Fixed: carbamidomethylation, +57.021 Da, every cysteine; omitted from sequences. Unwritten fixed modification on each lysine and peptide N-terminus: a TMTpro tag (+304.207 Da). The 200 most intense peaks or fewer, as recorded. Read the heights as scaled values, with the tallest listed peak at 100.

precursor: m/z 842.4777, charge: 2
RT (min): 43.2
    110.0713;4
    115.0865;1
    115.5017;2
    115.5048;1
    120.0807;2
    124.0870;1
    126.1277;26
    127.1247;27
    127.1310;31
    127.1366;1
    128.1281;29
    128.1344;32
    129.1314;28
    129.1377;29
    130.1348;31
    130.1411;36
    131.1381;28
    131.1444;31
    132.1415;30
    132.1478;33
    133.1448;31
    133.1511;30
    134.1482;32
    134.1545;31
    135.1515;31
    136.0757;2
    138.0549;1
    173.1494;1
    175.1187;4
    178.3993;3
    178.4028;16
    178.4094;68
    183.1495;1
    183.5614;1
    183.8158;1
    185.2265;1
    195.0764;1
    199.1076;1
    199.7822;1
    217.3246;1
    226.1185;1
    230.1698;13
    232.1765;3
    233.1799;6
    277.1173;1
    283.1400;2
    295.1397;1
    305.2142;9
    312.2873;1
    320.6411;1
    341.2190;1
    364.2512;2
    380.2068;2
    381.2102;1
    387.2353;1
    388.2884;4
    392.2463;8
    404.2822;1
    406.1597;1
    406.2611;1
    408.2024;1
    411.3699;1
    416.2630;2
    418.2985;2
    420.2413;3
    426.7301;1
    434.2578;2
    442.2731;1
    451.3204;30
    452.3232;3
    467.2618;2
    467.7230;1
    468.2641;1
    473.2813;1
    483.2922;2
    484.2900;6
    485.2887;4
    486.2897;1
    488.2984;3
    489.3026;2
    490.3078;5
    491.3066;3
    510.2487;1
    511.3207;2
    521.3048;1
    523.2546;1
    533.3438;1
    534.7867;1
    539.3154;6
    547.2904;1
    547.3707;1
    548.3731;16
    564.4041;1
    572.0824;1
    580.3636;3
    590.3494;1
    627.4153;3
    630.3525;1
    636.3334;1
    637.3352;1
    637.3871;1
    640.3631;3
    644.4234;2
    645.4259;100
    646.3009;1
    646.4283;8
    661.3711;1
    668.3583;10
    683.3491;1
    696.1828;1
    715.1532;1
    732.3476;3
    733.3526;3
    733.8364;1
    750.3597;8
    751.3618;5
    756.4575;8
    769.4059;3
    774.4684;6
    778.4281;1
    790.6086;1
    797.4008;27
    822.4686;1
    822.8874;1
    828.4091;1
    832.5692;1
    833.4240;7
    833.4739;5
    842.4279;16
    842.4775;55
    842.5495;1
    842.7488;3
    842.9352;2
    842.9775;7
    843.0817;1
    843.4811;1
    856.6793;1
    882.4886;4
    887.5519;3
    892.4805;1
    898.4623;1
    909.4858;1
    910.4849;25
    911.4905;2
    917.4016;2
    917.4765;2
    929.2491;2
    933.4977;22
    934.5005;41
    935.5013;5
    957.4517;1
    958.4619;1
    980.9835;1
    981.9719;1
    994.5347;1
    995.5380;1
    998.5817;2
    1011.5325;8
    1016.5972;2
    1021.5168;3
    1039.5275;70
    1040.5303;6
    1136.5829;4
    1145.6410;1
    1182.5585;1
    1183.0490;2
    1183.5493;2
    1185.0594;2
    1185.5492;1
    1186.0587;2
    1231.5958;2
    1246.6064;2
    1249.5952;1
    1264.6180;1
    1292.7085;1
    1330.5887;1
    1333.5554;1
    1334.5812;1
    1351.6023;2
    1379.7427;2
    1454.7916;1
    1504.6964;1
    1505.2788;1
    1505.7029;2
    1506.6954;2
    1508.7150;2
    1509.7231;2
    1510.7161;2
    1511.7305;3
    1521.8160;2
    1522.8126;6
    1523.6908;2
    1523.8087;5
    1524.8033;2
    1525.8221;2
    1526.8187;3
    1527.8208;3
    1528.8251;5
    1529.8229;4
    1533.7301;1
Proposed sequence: SFEELEPPK - very strong
Chemical formula: C65[13C]14H124N12[15N]4O23
Mass error: +1.9 ppm
Cleavages seen: 8 of 8
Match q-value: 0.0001
Protein: Phosphorylase b kinase regulatory subunit beta (PHKB, Q93100)
Taxon: Homo sapiens
Precursor neutral mass: 1682.941 Da
Fragment assignments:
120.0807 imm(F)
126.1277 reporter ion
127.1247 reporter ion
127.1310 reporter ion
127.1366 reporter ion
128.1281 reporter ion
128.1344 reporter ion
129.1314 reporter ion
129.1377 reporter ion
130.1348 reporter ion
130.1411 reporter ion
131.1381 reporter ion
131.1444 reporter ion
132.1415 reporter ion
132.1478 reporter ion
133.1448 reporter ion
133.1511 reporter ion
134.1482 reporter ion
134.1545 reporter ion
135.1515 reporter ion
277.1173 int. FE
305.2142 whole tag
364.2512 a1
392.2463 b1
406.1597 int. FEE
451.3204 y1
452.3232 y1 13C
511.3207 a2
521.3048 b2-H2O
539.3154 b2
548.3731 y2
627.4153 y3-H2O
640.3631 a3
645.4259 y3
646.4283 y3 13C
668.3583 b3
756.4575 y4-H2O
769.4059 a4
774.4684 y4
797.4008 b4
833.4739 precursor-H2O^2+
842.4775 precursor^2+
882.4886 a5
887.5519 y5
892.4805 b5-H2O
910.4849 b5
911.4905 b5 13C
998.5817 y6-H2O
1011.5325 a6
1016.5972 y6
1021.5168 b6-H2O
1039.5275 b6
1040.5303 b6 13C
1136.5829 b7
1145.6410 y7
1292.7085 y8

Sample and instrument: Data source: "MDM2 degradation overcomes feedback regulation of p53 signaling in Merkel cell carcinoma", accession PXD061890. Organism: Homo sapiens. Cells lysed in 8 M urea/EPPS, reduced (TCEP), alkylated (iodoacetamide), methanol-chloroform precipitated, trypsin digested, TMT labelled and fractionated; analysed on Orbitrap Fusion Lumos. For digestion, trypsin was used. Mass spectrometer Orbitrap Fusion Lumos, fragmentation HCD.